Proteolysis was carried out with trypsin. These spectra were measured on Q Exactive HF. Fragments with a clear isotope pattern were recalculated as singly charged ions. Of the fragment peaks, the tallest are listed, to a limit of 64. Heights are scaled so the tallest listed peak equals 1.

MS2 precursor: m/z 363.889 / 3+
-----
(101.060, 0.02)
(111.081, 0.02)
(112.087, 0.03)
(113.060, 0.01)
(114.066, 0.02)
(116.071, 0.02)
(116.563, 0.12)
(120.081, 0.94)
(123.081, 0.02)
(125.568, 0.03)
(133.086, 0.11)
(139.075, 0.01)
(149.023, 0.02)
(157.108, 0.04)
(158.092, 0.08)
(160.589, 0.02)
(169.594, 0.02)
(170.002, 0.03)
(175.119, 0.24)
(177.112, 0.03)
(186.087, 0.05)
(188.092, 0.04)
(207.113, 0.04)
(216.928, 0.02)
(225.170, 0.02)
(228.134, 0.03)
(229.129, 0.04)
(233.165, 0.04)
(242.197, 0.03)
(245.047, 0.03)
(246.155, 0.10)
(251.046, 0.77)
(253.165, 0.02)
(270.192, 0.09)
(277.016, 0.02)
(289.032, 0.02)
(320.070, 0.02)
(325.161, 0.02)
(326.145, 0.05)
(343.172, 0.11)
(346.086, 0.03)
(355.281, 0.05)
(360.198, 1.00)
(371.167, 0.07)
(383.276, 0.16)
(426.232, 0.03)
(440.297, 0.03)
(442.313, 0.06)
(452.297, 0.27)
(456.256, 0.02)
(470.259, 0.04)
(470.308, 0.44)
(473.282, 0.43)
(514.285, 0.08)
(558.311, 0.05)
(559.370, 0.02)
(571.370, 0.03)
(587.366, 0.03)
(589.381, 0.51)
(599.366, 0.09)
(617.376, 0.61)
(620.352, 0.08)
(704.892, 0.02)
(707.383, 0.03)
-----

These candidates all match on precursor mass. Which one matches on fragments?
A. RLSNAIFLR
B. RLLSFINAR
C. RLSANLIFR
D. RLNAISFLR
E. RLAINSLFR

RLLSFINAR (B). Compare the matched b and y ions: 2 for A, 10 for B, 2 for C, 2 for D and 2 for E.

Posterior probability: 99%
What each peak is:
175.119	y(1)
246.155	y(2)
360.198	y(3)
473.282	y(4)
620.352	y(5)
707.383	y(6)
270.192	b(2)
383.276	b(3)
470.308	b(4)
617.376	b(5)
157.108	y(1)-H2O
158.092	y(1)-NH3
229.129	y(2)-NH3
343.172	y(3)-NH3
456.256	y(4)-NH3
253.165	b(2)-NH3
452.297	b(4)-H2O
599.366	b(5)-H2O
242.197	a(2)
355.281	a(3)
442.313	a(4)
589.381	a(5)
186.087	internal NA
228.134	internal IN
112.087	imm. R-NH3
120.081	imm. F